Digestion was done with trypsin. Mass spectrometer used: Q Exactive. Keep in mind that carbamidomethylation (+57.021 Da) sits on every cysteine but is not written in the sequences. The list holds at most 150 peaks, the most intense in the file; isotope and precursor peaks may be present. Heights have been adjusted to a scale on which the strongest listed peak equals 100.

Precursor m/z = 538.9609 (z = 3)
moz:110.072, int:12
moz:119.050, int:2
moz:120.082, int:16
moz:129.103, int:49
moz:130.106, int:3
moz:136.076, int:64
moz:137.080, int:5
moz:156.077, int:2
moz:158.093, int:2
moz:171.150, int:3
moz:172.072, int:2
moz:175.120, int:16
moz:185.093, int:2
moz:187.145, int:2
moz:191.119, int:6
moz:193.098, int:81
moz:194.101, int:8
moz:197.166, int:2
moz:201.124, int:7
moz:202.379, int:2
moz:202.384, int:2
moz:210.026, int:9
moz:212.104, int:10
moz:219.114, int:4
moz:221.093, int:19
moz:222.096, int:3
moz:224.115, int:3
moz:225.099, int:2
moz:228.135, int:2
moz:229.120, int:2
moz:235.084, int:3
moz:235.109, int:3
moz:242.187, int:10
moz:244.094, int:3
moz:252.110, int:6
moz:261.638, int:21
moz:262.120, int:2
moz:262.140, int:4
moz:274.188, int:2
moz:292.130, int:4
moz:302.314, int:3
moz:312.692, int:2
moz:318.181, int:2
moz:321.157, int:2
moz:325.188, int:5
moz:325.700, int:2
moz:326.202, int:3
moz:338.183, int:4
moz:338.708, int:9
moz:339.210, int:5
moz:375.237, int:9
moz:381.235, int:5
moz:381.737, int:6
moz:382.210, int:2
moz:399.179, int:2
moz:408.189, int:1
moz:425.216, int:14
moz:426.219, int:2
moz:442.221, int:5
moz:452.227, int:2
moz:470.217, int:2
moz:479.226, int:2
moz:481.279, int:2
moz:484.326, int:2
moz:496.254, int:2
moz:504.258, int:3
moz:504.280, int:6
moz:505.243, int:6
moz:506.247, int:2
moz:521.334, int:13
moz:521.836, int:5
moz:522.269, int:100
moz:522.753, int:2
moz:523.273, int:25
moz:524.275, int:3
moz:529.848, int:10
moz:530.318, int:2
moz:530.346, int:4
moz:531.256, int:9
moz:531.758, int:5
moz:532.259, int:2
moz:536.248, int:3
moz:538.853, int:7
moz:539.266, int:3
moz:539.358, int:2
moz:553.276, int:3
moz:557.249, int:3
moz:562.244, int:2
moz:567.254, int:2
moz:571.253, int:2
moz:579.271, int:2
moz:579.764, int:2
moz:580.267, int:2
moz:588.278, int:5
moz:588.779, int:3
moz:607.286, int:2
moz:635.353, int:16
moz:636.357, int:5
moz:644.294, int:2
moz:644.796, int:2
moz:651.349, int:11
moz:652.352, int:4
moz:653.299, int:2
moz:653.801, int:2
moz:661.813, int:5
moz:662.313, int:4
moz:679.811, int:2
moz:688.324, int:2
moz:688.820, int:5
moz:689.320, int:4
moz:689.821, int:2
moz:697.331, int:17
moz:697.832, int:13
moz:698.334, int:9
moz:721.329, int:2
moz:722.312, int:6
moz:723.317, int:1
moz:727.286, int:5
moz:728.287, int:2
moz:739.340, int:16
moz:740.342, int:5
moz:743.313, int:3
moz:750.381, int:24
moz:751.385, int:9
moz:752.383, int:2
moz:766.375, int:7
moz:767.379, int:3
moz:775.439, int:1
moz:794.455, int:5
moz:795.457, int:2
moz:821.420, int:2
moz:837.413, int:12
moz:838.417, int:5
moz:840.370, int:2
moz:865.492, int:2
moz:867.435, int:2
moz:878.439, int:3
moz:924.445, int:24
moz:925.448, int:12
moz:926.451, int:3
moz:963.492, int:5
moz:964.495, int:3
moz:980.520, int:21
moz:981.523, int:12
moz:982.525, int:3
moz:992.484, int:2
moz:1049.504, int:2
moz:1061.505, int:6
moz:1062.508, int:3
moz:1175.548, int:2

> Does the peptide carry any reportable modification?
Modifications to report: none.

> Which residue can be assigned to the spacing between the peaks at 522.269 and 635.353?
A difference of 113.084 is observed; it matches leucine or isoleucine (L/I), residue mass 113.084.

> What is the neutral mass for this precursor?
1613.861 Da, which is the difference m/z − 1.00728 multiplied by 3.

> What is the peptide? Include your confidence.
LKPNLGNGADLPSYR - 99%

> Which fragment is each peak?
522.269 [y4], 136.076 [imm. Y], 523.273 [y4 13C], 750.381 [y6], 261.638 [y4^2], 980.520 [b10], 635.353 [y5], 175.120 [y1], 425.216 [y3], 981.523 [b10 13C], 242.187 [b2], 751.385 [y6 13C], 505.243 [y4-17], 963.492 [b10-17], 137.080 [imm. Y 13C], 325.188 [internal PNL], 636.357 [y5 13C], 794.455 [b8], 262.140 [y4^2 13C], 338.183 [y2], 524.275 [y4 13C2], 878.439 [y8], 553.276 [internal PNLGNG], 964.495 [b10-17 13C], 504.258 [y4-18], 244.094 [internal GAD], 982.525 [b10 13C2], 426.219 [y12^3], 496.254 [internal PNLGN], 158.093 [y1-17], 795.457 [b8 13C], 1049.504 [y10], 821.420 [y7], 321.157 [y2-17], 865.492 [b9], 992.484 [y9], 382.210 [internal PNLG], 318.181 [y5^2], 752.383 [y6 13C2], 506.247 [y4-17 13C], 408.189 [y3-17]